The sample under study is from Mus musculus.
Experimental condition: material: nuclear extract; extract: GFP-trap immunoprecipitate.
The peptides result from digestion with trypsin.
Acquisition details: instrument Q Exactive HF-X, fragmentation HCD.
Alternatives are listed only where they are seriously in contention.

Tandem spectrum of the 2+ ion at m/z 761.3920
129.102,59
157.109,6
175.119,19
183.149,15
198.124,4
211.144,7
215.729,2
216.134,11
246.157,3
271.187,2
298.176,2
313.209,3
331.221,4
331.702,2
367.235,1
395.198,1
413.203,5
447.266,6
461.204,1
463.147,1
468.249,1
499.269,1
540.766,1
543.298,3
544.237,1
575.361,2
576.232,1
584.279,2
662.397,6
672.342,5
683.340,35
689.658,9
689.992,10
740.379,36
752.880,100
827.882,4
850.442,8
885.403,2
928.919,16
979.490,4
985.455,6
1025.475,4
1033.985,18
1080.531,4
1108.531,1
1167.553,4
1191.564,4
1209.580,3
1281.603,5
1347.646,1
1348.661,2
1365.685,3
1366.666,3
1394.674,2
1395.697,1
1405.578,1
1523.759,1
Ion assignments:
ion	m/z
y_1-H2O	157.109
y_1	175.119
b_2	313.209
y_3	395.198
b_4	543.298
b_5	672.342
y_12^2	683.340
parent-NH3^2	752.880
y_8	850.442
y_9	979.490
y_10	1108.531
y_11-H2O	1191.564
y_11	1209.580
b_12	1347.646
y_12-NH3	1348.661
y_12	1365.685
Putative peptide: RRTEEGPTLSYGR
Conf.: 0.99
Modifications: none; Formula: C63H104N22O22; Calculated mass: 1520.7696 Da; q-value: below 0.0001; Observed mass: 1520.769 Da
Likely co-fragmented peptide: SKPLSDMELNSSSEDSKGSKR, charge 3, m/z 761.37; its peaks: b_2 216.134, y_4 447.266, y_5 575.361, y_6 662.397, y_10 1080.531, y_11 1167.553, y_12 1281.603